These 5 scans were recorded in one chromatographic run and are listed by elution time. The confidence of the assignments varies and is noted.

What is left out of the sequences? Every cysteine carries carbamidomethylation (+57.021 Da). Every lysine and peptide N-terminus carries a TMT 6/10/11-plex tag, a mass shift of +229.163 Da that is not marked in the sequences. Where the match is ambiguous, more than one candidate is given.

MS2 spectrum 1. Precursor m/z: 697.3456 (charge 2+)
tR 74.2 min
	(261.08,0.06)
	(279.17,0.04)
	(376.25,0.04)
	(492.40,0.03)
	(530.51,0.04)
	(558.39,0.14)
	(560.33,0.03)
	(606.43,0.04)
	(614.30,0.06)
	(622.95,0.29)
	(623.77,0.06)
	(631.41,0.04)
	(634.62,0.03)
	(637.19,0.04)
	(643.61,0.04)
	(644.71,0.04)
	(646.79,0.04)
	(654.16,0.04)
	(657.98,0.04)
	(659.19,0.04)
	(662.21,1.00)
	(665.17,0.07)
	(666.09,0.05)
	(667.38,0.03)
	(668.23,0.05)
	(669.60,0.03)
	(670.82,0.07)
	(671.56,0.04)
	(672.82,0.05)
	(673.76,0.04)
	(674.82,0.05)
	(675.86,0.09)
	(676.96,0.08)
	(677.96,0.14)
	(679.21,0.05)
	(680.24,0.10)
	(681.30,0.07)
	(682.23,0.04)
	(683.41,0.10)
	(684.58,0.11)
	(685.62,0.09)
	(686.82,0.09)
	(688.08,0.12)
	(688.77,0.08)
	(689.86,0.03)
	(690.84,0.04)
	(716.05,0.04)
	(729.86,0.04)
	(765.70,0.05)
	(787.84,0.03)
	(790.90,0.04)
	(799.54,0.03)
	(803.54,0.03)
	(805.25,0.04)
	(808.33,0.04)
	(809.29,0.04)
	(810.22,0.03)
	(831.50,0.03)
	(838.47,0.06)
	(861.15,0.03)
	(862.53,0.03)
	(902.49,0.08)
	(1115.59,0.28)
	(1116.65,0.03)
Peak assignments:
| m/z | ion |
|---|---|
| 279.17 | y2 +EM |
| 492.40 | y4 +NV |
| 530.51 | b3 +NVS |
| 631.41 | b4 +T |
| 803.54 | b6 +GD |
| 902.49 | b7 +V |
| 1115.59 | b9 +NV |
| 261.08 | y2-H2O |
| 614.30 | b4-NH3 |
| 1116.65 | b9 iso1 |
Candidate: NVSTGDVNVEM 0.80
Measured neutral mass: 1392.677 Da

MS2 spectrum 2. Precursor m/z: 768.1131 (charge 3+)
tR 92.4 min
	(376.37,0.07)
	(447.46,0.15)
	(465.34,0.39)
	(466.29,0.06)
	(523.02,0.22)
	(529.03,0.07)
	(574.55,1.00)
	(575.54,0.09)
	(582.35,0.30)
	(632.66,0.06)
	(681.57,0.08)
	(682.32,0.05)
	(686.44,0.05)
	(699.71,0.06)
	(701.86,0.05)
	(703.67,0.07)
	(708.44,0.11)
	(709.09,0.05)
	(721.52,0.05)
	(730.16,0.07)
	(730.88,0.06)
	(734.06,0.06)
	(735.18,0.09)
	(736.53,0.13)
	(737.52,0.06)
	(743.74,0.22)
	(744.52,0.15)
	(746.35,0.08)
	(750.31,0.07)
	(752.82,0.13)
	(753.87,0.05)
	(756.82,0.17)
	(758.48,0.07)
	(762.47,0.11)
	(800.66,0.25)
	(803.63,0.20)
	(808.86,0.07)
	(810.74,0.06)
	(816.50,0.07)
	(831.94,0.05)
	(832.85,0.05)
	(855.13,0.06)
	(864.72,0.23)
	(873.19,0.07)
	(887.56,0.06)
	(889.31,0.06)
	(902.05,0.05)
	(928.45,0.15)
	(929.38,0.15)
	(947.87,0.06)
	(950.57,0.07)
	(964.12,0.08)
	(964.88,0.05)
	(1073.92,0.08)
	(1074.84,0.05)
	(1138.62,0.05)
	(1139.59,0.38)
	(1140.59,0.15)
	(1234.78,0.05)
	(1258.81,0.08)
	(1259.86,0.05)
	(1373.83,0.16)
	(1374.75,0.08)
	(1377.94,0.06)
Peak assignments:
| m/z | ion |
|---|---|
| 376.37 | y1 +K |
| 447.46 | y2 +A |
| 703.67 | y4 +QQ |
| 816.50 | y5 +L |
| 887.56 | y6 +A |
| 1258.81 | y9 +LEE |
| 1373.83 | y10 +D |
| 465.34 | b4++ |
| 523.02 | b5++ +D |
| 708.44 | b8++ +LEE |
| 800.66 | b10++ +AL |
| 864.72 | b11++ +Q |
| 928.45 | b12++ +Q |
| 964.12 | b13++ +A |
| 1139.59 | b6-H2O |
| 735.18 | b9-H2O++ |
| 762.47 | p-H2O+++ |
| 1140.59 | b6-H2O iso1 |
| 1259.86 | y9 iso1 |
| 1374.75 | y10 iso1 |
Candidate: NKLN[Deamidated]DLEEALQQAK 0.90 / N[Deamidated]KLNDLEEALQQAK 0.05
Modifications: deamidation on N4; Precursor error: +1.1 ppm; Organism: Homo sapiens; Measured neutral mass: 2301.317 Da; Residues whose order the peaks leave open: N1-N4, L6-E8

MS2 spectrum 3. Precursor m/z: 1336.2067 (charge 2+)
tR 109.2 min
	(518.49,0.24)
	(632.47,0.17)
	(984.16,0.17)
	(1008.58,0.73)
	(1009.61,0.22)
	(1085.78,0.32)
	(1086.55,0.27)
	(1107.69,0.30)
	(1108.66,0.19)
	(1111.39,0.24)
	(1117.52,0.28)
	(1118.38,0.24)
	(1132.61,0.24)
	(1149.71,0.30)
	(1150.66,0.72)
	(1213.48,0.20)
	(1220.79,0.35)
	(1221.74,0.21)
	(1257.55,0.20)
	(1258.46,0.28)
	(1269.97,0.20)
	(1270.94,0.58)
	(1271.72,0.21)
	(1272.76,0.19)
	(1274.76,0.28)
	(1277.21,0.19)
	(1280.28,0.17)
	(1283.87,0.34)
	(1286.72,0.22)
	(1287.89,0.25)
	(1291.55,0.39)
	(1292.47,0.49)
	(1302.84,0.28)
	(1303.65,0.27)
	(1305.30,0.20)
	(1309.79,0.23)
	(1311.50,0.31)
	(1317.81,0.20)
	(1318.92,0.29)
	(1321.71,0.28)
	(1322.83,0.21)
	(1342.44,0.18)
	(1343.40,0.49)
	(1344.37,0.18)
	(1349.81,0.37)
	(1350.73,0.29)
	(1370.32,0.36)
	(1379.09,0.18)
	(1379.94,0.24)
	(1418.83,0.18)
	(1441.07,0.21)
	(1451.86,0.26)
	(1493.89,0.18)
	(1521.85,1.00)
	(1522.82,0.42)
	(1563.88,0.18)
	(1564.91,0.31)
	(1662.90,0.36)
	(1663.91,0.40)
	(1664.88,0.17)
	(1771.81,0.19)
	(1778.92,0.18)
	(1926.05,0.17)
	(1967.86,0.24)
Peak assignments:
| m/z | ion |
|---|---|
| 1451.86 | y11 |
| 1564.91 | y12 +L |
| 1663.91 | y13 +V |
| 1778.92 | y14 +D |
| 1008.58 | b7 |
| 1107.69 | b8 +V |
| 1220.79 | b9 +L |
| 1349.81 | b10 +E |
| 1009.61 | b7 iso1 |
| 1108.66 | b8 iso1 |
| 1221.74 | b9 iso1 |
| 1350.73 | b10 iso1 |
| 1664.88 | y13 iso1 |
Candidate: LGEHNIDVLEGGEQFIDAEK 0.60 / LGEHNIN[Deamidated]VLEGNEQFVNSAK 0.10
Measured neutral mass: 2670.399 Da

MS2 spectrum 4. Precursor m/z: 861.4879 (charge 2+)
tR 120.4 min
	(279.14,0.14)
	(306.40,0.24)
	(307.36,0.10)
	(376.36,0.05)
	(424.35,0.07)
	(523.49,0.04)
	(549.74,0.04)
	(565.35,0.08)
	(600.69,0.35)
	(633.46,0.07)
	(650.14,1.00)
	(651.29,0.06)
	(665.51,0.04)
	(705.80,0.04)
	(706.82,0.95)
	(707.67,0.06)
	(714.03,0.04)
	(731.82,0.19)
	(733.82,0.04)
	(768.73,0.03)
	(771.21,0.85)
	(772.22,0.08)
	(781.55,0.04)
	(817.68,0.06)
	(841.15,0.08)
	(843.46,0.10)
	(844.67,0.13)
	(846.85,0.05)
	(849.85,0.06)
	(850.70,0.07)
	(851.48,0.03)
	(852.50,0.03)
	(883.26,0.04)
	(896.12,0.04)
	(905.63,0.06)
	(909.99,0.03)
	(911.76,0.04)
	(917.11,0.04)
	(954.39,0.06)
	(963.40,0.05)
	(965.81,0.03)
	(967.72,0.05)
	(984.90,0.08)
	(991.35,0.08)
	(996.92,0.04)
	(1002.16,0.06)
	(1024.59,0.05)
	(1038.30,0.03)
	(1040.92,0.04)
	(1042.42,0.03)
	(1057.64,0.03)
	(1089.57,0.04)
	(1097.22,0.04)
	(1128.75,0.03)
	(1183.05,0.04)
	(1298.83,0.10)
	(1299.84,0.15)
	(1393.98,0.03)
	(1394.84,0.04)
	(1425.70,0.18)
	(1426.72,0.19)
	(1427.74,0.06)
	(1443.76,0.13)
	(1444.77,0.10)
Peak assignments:
| m/z | ion |
|---|---|
| 424.35 | y3 +LEY |
| 781.55 | b7 |
| 1057.64 | b9 +YL |
| 1128.75 | b10 +A |
| 1298.83 | b12 +AV |
| 852.50 | p-H2O++ |
Candidate: VGAGAPVYLAAVLEY 0.85
Modifications: only the fixed ones; Precursor error: +0.6 ppm; Measured neutral mass: 1720.961 Da; Residues whose order the peaks leave open: V1-V7, Y8-L9, A11-V12, L13-Y15

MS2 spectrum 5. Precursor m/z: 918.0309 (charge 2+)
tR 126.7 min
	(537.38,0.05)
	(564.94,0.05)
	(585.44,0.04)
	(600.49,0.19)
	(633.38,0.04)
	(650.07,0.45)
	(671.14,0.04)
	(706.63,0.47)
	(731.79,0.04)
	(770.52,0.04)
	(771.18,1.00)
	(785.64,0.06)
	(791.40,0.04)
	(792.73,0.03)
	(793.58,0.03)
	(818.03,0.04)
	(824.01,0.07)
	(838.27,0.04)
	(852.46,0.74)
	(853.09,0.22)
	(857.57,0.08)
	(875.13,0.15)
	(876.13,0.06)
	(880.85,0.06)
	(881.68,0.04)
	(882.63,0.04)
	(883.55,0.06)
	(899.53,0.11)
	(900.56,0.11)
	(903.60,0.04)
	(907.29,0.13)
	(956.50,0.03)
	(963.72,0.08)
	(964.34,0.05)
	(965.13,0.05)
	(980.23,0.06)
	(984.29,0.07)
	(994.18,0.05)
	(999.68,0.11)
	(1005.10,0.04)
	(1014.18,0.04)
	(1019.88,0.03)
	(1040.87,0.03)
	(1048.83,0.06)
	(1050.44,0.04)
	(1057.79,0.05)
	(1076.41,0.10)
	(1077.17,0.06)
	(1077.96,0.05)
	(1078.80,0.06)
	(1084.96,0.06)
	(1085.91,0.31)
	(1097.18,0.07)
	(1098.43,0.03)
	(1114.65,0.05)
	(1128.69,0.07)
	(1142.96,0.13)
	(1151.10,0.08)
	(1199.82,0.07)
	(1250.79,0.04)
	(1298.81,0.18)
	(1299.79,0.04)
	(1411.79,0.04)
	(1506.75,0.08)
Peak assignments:
| m/z | ion |
|---|---|
| 537.38 | y4 |
| 1250.79 | y11 |
| 1506.75 | y15 |
| 585.44 | b5 |
| 1057.79 | b9 |
| 1128.69 | b10 +A |
| 1199.82 | b11 +A |
| 1298.81 | b12 +V |
| 1411.79 | b13 +L |
| 1299.79 | b12 iso1 |
Candidate: VGAGAPVYLAAVLEYL 0.90
Modifications: only the fixed ones; Precursor error: +1.6 ppm; Measured neutral mass: 1834.047 Da; Residues whose order the peaks leave open: G2-A5, P6-L9, E14-L16

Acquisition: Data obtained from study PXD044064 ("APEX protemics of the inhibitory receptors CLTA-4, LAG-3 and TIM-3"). The biological source of the sample is Mus musculus. The sample: strain: CL4 TCR transgenic BALB/c; material: CD8+ cytotoxic T cells; medium: IL-2 medium; extract: streptavidin pull-down of APEX2 biotinylated proteins. The peptides come from proteins digested with trypsin. For these measurements the instrument was Orbitrap Fusion and fragmentation was done by CID. MS2 resolution: low (0.5 m/z tolerance).